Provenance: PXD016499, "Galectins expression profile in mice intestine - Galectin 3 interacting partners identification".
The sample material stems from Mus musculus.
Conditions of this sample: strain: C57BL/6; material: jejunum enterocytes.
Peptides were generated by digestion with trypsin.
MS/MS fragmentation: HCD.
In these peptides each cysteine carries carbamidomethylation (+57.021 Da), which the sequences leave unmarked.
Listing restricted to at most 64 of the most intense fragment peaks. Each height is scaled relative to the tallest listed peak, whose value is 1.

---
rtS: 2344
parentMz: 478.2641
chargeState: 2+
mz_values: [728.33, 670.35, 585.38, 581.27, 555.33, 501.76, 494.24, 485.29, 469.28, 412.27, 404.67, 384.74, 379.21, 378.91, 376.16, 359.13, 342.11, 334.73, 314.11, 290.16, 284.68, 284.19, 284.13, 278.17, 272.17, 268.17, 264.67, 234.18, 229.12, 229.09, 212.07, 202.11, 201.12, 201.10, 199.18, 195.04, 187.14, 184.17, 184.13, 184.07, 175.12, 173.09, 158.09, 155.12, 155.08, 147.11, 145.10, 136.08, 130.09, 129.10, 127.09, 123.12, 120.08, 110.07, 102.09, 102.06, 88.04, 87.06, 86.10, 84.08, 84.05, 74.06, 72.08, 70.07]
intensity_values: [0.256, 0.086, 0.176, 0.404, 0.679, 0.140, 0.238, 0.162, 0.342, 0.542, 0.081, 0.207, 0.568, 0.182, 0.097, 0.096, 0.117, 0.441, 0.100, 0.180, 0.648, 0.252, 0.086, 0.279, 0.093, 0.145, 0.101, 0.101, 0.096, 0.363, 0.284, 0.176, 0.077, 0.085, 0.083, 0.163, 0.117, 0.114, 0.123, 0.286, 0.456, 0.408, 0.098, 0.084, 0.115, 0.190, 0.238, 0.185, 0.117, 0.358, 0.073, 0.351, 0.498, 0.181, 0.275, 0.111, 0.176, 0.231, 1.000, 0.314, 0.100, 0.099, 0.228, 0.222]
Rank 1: ATLDPSVPR, 99%
Monoisotopic mass: 954.5134 Da
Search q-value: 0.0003
Protein: Cytochrome P450 2B10 (Cyp2b10, P12791)
Measured neutral mass: 954.514 Da
Peak annotations: 86.10 -> imm(L/I), 555.33 -> y5, 175.12 -> y1, 173.09 -> b2, 278.17 -> y5 2+, 145.10 -> a2, 72.08 -> imm(V), 70.07 -> imm(P), 88.04 -> imm(D), 268.17 -> b3-H2O, 155.08 -> b2-H2O, 74.06 -> imm(T), 158.09 -> y1-NH3, 272.17 -> y2, 670.35 -> y6
Another precursor seems to contribute: NNFSDGFR (2+, m/z 478.71): 229.09 -> b2, 376.16 -> b3, 379.21 -> y3, 494.24 -> y4, 581.27 -> y5